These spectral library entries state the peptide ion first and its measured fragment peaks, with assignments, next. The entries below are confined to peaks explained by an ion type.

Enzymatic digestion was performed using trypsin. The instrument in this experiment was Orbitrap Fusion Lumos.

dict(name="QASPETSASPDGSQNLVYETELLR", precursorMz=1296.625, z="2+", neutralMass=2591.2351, data=[(175.119, 23, "y1"), (200.103, 17, "b2"), (227.102, 41, "internal-PE"), (269.124, 12, "b3-18"), (270.107, 10, "b3-17"), (287.134, 14, "b3"), (288.202, 10, "y2"), (310.139, 30, "internal-PET-18"), (314.133, 14, "internal-SPE"), (328.149, 48, "internal-PET"), (401.286, 21, "y3"), (415.181, 16, "internal-SPET"), (496.203, 15, "b5-17"), (573.249, 14, "internal-PETSAS"), (597.253, 14, "b6-17"), (631.376, 39, "y5"), (683.300, 11, "b7-18"), (760.421, 31, "y6"), (841.361, 11, "b9-18"), (923.481, 100, "y7"), (1022.550, 49, "y8"), (1135.640, 23, "y9"), (1249.680, 28, "y10"), (1377.737, 18, "y11"), (1464.757, 17, "y12"), (1521.785, 71, "y13"), (1636.811, 12, "y14"), (1733.865, 100, "y15"), (1891.919, 12, "y17")])
Probability correct: 99%

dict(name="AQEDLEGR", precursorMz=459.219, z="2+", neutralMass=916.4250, data=[(101.071, 2, "imm Q"), (102.055, 4, "imm E"), (158.092, 4, "y1-17"), (172.107, 4, "a2"), (175.119, 9, "y1"), (183.076, 28, "b2-17"), (200.103, 29, "b2"), (215.113, 3, "y2-17"), (232.140, 28, "y2"), (245.076, 3, "internal-ED"), (329.143, 2, "b3"), (343.171, 3, "y3-18"), (358.159, 3, "internal-EDL"), (361.182, 16, "y3"), (474.266, 42, "y4"), (572.267, 2, "y5-17"), (589.292, 33, "y5"), (700.322, 16, "y6-18"), (718.335, 100, "y6"), (828.382, 21, "y7-18"), (829.367, 35, "y7-17")])
Probability correct: 99%

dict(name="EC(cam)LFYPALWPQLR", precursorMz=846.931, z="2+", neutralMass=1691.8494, data=[(120.080, 3, "imm F"), (159.091, 3, "imm W"), (175.119, 5, "y1"), (261.124, 3, "internal-YP"), (272.070, 8, "b2-18"), (274.119, 3, "internal-C(cam)L"), (282.180, 3, "internal-PAL"), (290.080, 14, "b2"), (385.153, 15, "b3-18"), (403.164, 13, "b3"), (496.284, 5, "y4-17"), (513.314, 18, "y4"), (550.233, 4, "b4"), (699.389, 10, "y5"), (812.472, 4, "y6"), (883.515, 3, "y7"), (980.565, 100, "y8"), (1143.630, 28, "y9"), (1290.699, 12, "y10"), (1403.777, 4, "y11")])
Probability correct: 99%

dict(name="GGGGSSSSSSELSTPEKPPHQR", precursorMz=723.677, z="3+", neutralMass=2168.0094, data=[(115.050, 7, "b2"), (172.071, 10, "b3"), (175.119, 12, "y1"), (227.102, 8, "internal-PE"), (298.115, 16, "b5-18"), (316.123, 7, "b5"), (355.198, 22, "internal-PEK"), (494.773, 11, "y8^2"), (545.297, 6, "y9^2"), (617.309, 7, "y5-17"), (634.341, 100, "y5"), (645.357, 10, "y11^2"), (709.868, 10, "y12^2"), (762.440, 10, "y6"), (988.535, 82, "y8"), (1089.565, 7, "y9"), (1176.618, 28, "y10"), (1505.768, 20, "y13"), (1592.802, 40, "y14"), (1679.834, 69, "y15"), (1766.862, 72, "y16"), (1835.896, 14, "y17-18"), (1853.907, 45, "y17"), (1940.941, 16, "y18")])
Probability correct: 99%

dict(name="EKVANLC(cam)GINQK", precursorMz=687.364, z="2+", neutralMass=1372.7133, data=[(129.102, 100, "y1-18"), (130.086, 9, "y1-17"), (147.112, 22, "y1"), (200.139, 22, "internal-NL-28"), (228.135, 8, "internal-NL"), (240.134, 100, "b2-18"), (243.109, 10, "internal-NQ"), (258.144, 46, "b2"), (339.202, 31, "b3-18"), (357.212, 51, "b3"), (372.187, 17, "y3-17"), (389.213, 46, "y3"), (410.238, 28, "b4-18"), (428.250, 17, "b4"), (445.185, 12, "internal-NLC(cam)G"), (525.267, 8, "b5-17"), (559.322, 27, "y5"), (622.840, 11, "y11^2"), (678.854, 12, "precursor-17^2"), (702.326, 11, "y6-17"), (719.349, 63, "y6"), (815.416, 8, "b7"), (832.434, 37, "y7"), (946.478, 45, "y8"), (1000.487, 11, "y9-17"), (1017.512, 94, "y9"), (1116.582, 61, "y10")])
Probability correct: 99%

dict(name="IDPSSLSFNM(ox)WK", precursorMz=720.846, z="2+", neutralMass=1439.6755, data=[(147.113, 14, "y1"), (157.097, 36, "internal-PS-28"), (159.091, 9, "imm W"), (167.081, 15, "internal-PS-18"), (185.092, 52, "internal-PS"), (201.123, 27, "a2"), (229.119, 21, "b2"), (254.114, 45, "internal-PSS-18"), (272.123, 28, "internal-PSS"), (333.191, 18, "y2"), (480.227, 16, "y3"), (530.271, 13, "y4-64"), (594.268, 24, "y4"), (677.338, 12, "y5-64"), (741.337, 29, "y5"), (764.371, 63, "y6-64"), (828.368, 100, "y6"), (877.457, 17, "y7-64"), (941.453, 36, "y7"), (964.488, 47, "y8-64"), (1010.469, 22, "y8-18"), (1028.486, 66, "y8"), (1051.517, 56, "y9-64"), (1115.518, 70, "y9"), (1148.570, 46, "y10-64"), (1212.569, 79, "y10")])
Probability correct: 99%